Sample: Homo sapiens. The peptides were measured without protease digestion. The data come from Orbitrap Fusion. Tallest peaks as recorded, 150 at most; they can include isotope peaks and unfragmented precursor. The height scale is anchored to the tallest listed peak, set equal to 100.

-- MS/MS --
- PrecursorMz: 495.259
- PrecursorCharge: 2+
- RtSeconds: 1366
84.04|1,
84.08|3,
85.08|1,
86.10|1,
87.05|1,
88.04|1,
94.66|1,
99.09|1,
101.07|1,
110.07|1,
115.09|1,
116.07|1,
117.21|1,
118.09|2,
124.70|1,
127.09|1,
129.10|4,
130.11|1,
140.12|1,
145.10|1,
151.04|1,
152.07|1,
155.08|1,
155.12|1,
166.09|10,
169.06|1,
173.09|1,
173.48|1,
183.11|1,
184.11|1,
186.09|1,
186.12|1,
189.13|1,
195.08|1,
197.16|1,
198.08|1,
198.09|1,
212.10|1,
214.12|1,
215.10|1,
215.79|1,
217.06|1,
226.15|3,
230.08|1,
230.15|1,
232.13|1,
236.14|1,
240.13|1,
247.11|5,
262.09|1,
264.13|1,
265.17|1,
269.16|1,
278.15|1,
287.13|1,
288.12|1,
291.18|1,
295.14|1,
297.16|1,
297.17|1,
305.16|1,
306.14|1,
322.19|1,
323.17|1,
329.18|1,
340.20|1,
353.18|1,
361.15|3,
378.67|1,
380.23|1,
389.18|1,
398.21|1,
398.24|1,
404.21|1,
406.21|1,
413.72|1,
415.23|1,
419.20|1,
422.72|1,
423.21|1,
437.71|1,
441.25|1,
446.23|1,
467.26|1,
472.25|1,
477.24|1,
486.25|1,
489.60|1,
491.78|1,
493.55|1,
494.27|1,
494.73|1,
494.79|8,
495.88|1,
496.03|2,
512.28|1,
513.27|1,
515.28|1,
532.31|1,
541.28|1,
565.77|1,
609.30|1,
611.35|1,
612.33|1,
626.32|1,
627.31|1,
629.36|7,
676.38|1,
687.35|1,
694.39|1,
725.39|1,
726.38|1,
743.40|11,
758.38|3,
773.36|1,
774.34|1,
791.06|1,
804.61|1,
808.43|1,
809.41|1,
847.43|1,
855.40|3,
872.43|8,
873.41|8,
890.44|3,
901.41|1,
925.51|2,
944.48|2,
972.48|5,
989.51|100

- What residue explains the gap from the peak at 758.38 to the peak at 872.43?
  The step is 114.05; asparagine (N) has residue mass 114.04 and matches it.

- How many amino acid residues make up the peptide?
  It has 9 residues.

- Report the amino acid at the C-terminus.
  Valine, i.e. V.

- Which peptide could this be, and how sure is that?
  VM[Oxidation]NPKTANV (99%)

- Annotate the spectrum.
  prec 989.51; y7 743.40; b8 872.43; y8-NH3 873.41; y6 629.36; b2 247.11; imm(K-NH3) 84.08; y8 890.44; b7 758.38; b8-NH3 855.40; b3 361.15; y1 118.09; y2 232.13; int PKTAN 512.28; b2-CH4SO 183.11; y5 532.31; y7-NH3 726.38; y6-NH3 612.33; b3-CH4SO 297.16; y2-NH3 215.10; prec-H2O²⁺ 486.25; b6 687.35; int NPK 340.20; imm(N) 87.05; int NPKT 441.25; int PKTA 398.24; y6-H2O 611.35; b8-CH4SO 808.43; y7-H2O 725.39; int KTAN 415.23; b7-CH4SO 694.39; y5-NH3 515.28; y2-H2O 214.12; y4 404.21; int TAN 287.13; imm(K-NH3) iso1 85.08